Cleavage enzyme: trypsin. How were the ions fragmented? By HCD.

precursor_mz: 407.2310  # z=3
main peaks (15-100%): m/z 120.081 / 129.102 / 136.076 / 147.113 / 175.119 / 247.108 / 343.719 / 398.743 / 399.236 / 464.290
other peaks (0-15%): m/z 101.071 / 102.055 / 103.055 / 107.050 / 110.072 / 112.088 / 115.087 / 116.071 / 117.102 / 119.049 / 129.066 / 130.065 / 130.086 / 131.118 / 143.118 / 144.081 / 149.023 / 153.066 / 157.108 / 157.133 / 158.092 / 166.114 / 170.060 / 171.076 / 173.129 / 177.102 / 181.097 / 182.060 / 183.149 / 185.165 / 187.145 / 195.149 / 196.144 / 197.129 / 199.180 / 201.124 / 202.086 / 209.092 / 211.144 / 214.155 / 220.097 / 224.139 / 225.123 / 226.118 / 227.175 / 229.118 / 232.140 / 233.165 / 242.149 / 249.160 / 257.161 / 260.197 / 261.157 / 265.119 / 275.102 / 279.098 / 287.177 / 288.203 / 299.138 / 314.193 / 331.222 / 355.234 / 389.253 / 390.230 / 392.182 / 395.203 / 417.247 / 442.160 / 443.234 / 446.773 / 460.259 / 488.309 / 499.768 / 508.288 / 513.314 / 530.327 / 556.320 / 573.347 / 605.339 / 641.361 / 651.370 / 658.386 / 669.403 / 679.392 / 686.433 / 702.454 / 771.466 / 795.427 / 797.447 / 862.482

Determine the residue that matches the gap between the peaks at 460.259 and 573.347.
gap=113.088; residue=leucine or isoleucine (L/I); residue mass=113.084

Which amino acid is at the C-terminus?
R = arginine.

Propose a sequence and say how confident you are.
EYIQILERR
ID confidence: firm

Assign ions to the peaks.
Q immonium = 101.071 | a1 = 102.055 | R-17 immonium = 112.088 | Y immonium = 136.076 | y1-18 = 157.108 | y1-17 = 158.092 | y2^2+ = 166.114 | y1 = 175.119 | a2 = 265.119 | b2-18 = 275.102 | y4^2+ = 287.177 | y2-17 = 314.193 | y2 = 331.222 | y5^2+ = 343.719 | IQI internal = 355.234 | y6-18^2+ = 398.743 | y6-17^2+ = 399.236 | y3-17 = 443.234 | y3 = 460.259 | y7^2+ = 464.290 | y4-17 = 556.320 | y4 = 573.347 | y5-17 = 669.403 | y5 = 686.433

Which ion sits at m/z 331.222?
m/z 331.222 is y2: the last 2 residues (RR), charge 1+.